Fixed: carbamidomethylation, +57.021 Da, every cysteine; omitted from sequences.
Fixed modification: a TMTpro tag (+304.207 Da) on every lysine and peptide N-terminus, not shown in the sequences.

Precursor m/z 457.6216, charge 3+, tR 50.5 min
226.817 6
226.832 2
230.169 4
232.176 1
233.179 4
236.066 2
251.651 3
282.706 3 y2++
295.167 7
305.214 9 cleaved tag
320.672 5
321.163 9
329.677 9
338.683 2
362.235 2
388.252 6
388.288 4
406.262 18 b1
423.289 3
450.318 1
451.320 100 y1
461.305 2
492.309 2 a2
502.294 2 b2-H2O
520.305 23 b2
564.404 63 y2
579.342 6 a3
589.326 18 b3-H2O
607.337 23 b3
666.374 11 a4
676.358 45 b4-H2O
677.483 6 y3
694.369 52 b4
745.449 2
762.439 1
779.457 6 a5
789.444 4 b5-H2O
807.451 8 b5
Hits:
1) TNSSIIK, probability 98%
Theoretical neutral mass: 1369.8426 Da
Error: +0.3 ppm
Intensity explained: 84%
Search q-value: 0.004
Protein match: Large ribosomal subunit protein uL2 (rplB, Q6MJ17)
Protein's organism: Bdellovibrio bacteriovorus
Measured neutral mass: 1369.843 Da
Residues the ladder does not order: none

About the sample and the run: Organism(s): Bdellovibrio bacteriovorus HD100. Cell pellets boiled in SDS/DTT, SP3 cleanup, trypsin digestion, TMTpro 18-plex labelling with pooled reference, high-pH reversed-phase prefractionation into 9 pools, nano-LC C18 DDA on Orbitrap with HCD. Experimental condition: strain: HD100 and K-12 MG1655; material: cell pellet; genotype: wild type; medium: Ca/HEPES buffer. The proteins were cleaved with trypsin. Acquisition was done on Orbitrap Fusion Lumos.